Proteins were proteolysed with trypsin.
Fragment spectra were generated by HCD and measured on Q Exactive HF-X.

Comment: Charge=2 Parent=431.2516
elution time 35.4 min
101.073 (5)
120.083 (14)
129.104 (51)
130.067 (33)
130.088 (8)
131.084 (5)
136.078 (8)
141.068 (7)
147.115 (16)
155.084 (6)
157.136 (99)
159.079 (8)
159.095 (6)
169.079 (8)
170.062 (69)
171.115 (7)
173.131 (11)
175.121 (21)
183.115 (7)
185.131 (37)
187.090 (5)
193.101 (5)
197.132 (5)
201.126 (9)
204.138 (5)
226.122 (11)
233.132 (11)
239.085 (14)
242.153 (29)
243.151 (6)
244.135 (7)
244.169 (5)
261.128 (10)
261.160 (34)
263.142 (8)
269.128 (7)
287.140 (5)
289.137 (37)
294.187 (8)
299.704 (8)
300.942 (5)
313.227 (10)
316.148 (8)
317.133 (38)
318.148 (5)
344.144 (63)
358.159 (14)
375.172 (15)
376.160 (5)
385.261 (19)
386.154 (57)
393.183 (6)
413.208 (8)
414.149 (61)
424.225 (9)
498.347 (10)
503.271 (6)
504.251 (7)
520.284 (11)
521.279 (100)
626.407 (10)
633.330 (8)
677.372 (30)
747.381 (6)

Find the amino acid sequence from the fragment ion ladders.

Precursor (2+) at m/z 431.2516: neutral mass 860.489 Da.

The y ions, taken from the C-terminus, build up from water plus a proton (19.018):
y1 147.115: +128.097 = K
y2 261.160: +114.045 = N
y3 424.225: +163.065 = Y
y4 521.279: +97.054 = P
y(n) 677.372: +156.093 = maybe R, or G + V; order not shown
MH+ minus the last y ion: 184.12 = maybe A + L/I; order not shown

b series from the N-terminal end, starting value H+ (1.007):
b2 185.131: +184.124 = maybe A + L/I; order not shown
b3 242.153: +57.022 = G

Joining the ladders at b 242.153 and y 521.279: 99.07 = V

Together the steps give [184.124 Da]GVPYNK, with each open stretch written as its mass.

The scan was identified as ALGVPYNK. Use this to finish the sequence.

- AL: calculated 184.121, observed 184.124
The whole peptide comes to 860.476 Da, against 860.489 measured.

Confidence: 0.99
Assigned peaks:
y1	147.115
y2	261.160
y3	424.225
y4	521.279
y6	677.372
b2	185.131
b3	242.153
y1-H2O	129.104
y1-NH3	130.088
y2-H2O	243.151
y2-NH3	244.135
y4-H2O	503.271
y4-NH3	504.251
a2	157.136
int PYN	375.172
immonium Y	136.078